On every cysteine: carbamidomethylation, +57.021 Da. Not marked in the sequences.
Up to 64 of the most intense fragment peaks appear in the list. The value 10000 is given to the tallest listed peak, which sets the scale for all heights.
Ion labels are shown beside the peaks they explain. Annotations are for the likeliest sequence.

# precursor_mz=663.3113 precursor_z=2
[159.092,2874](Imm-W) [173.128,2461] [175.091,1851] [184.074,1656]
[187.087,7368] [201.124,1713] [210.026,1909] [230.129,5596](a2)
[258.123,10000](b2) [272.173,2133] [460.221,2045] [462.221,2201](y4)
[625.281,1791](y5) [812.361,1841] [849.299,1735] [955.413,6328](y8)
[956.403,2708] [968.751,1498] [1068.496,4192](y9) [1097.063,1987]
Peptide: AWIGSWYEEGK
How sure: 90%
Modifications: none
Molecular formula: C63H84N14O18
Calculated mass: 1324.6088 Da
Precursor error: -0.6 ppm
Intensity explained: 52%
Cleavages seen: 4 of 10
Precursor neutral mass: 1324.608 Da
Order taken from the database: A1-W2, G4-W6, E8-K11

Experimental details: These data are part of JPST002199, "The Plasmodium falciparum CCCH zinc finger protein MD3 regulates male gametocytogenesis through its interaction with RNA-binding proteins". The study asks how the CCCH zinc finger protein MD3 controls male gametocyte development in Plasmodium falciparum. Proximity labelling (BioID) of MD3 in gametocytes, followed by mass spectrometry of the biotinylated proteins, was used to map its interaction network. Sample conditions: organism: Plasmodium falciparum. The protease here was trypsin. Tandem mass spectra were obtained by HCD.